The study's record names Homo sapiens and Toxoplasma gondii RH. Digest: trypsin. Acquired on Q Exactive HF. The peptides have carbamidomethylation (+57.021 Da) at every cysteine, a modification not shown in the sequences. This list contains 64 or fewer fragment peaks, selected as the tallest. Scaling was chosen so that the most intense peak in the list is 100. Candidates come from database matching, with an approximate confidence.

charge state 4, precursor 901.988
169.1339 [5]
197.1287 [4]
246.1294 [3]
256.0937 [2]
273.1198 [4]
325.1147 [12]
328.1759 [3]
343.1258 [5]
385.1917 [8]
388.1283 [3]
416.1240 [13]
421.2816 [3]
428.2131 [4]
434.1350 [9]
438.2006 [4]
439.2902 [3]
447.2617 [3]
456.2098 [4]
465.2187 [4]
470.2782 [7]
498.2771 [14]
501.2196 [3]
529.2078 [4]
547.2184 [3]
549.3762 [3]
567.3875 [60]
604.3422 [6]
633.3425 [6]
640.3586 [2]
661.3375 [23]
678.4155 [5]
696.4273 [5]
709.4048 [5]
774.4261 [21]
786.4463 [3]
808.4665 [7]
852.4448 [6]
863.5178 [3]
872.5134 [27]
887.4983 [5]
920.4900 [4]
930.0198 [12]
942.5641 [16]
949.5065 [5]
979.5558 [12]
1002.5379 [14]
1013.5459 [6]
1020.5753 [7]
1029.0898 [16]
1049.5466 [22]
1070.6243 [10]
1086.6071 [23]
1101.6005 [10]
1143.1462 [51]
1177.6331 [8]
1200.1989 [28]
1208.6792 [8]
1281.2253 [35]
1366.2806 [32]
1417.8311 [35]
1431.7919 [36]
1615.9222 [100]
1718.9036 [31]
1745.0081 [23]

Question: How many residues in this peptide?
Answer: Residues: 32.

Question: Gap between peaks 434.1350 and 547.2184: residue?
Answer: Observed 113.0834, residue mass 113.0841, matched to leucine or isoleucine (L/I).

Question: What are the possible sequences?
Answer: {"DGTCIPVMGLYILDVVDKPTPLHQFVEPPLLK": "near certain, 99%"}

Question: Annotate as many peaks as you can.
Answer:
internal-PV-28	169.1339
internal-PV	197.1287
b3-18	256.0937
internal-PVMG	385.1917
b4-18	416.1240
internal-PPLL	421.2816
b4	434.1350
internal-GLYI	447.2617
internal-MGLY	465.2187
internal-PVMGL	498.2771
b5-18	529.2078
b5	547.2184
y5	567.3875
y10^2	604.3422
internal-PVMGLY	661.3375
y6-18	678.4155
y6	696.4273
y12^2	709.4048
y14^2	808.4665
y15-18^2	863.5178
y15^2	872.5134
y16^2	930.0198
y8	942.5641
y17^2	979.5558
y18-17^2	1020.5753
y18^2	1029.0898
y9	1070.6243
y19^2	1086.6071
y20^2	1143.1462
y22^2	1281.2253
y24^2	1366.2806
y12	1417.8311
y25^2	1431.7919
y14	1615.9222

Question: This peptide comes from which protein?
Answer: Uncharacterized protein (BN1205_052180, B9PYL9, Toxoplasma gondii), residues 104 to 135.

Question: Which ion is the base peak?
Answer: The identity of the m/z 1615.9222 peak is y14: the last 14 residues (PTPLHQFVEPPLLK), charge 1+.

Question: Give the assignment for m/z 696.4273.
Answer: Ion y6 is the peak at m/z 696.4273: the last 6 residues (EPPLLK), charge 1+.